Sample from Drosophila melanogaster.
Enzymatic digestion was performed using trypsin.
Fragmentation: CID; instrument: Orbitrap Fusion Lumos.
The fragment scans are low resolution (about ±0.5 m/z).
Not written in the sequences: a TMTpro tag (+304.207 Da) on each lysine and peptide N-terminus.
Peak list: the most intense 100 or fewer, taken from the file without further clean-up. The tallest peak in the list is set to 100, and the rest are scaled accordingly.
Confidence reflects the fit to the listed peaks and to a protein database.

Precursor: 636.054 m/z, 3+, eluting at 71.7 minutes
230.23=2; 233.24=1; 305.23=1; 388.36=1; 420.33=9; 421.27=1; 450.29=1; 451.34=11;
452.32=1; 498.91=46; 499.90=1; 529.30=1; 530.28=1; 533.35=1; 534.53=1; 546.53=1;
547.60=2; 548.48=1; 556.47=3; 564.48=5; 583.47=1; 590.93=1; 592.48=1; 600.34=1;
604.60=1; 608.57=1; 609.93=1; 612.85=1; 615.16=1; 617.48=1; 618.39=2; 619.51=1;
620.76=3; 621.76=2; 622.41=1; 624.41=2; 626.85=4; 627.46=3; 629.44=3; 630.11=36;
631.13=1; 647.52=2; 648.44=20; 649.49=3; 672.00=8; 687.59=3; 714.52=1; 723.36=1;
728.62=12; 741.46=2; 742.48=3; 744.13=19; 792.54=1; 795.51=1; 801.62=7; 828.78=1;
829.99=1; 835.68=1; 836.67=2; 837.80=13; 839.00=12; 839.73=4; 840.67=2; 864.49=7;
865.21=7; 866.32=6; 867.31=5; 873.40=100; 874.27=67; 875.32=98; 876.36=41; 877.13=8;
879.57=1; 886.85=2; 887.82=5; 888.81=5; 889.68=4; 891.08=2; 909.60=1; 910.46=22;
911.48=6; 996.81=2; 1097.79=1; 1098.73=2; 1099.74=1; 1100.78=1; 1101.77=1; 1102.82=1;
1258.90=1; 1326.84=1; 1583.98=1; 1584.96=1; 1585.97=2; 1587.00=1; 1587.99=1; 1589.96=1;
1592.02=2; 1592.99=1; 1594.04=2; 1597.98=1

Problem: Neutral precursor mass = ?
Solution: With 1.00728 as the proton mass, (m/z − 1.00728) × 3 = 1905.140 Da.

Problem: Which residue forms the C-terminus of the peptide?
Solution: It is lysine (K).

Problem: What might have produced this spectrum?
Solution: DLDFDKLK
Conf.: 99%
Alternative assignments: none found

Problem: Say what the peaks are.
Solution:
| m/z | ion |
|---|---|
| 451.34 | y1 |
| 564.48 | y2 |
| 498.91 | y3^2+ |
| 556.47 | y4^2+ |
| 687.59 | y6^2+ |
| 744.13 | y7^2+ |
| 420.33 | b1 |
| 648.44 | b3 |
| 910.46 | b5 |
| 672.00 | b6^2+ |
| 728.62 | b7^2+ |
| 421.27 | b1 isotope |
| 452.32 | y1 isotope |
| 649.49 | b3 isotope |
| 911.48 | b5 isotope |

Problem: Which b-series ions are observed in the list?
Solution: b1, b3, b5, b6 and b7.

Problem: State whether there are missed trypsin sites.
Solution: n = 1; after K6.